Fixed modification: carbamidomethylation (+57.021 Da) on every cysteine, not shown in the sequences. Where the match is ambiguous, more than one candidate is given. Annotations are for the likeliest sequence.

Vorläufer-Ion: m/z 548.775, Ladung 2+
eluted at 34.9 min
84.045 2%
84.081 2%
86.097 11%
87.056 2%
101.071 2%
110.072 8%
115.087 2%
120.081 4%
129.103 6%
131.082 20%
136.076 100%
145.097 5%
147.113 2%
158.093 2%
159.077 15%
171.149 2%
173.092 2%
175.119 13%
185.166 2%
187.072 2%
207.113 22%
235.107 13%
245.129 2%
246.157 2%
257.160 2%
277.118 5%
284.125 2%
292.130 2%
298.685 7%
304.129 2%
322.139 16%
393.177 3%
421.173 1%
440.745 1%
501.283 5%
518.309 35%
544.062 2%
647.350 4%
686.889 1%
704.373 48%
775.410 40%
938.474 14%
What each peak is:
84.05: imm E-18
120.08: imm F
131.08: a2
136.08: imm Y
158.09: y1-17
159.08: b2
175.12: y1
187.07: GE internal
207.11: AY-28 internal
235.11: AY internal
245.13: PF internal
257.16: y2-17
284.13: GEP internal
292.13: YAG internal
304.13: b3-18
322.14: b3
393.18: b4
421.17: YAGE internal
501.28: y4-17
518.31: y4
647.35: y5
704.37: y6
775.41: y7
938.47: y8
Proposed sequence: SAYAGEPFVR
Match confidence: 99%
Chemical formula: C50H73N13O15; Share of listed intensity explained: 86%; Bond coverage: 6 of 9; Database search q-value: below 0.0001; Organism: Frankia alni; Observed mass: 1095.535 Da; Order not shown by the fragments: S1-A2, P7-V9

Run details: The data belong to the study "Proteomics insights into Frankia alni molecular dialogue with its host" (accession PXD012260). Biological source: Frankia alni ACN14a. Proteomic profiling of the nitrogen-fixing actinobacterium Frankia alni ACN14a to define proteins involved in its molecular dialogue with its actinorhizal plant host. Recorded for this sample: strain: ACN14a. Protease for the digest: trypsin. Analysis was carried out on Q Exactive.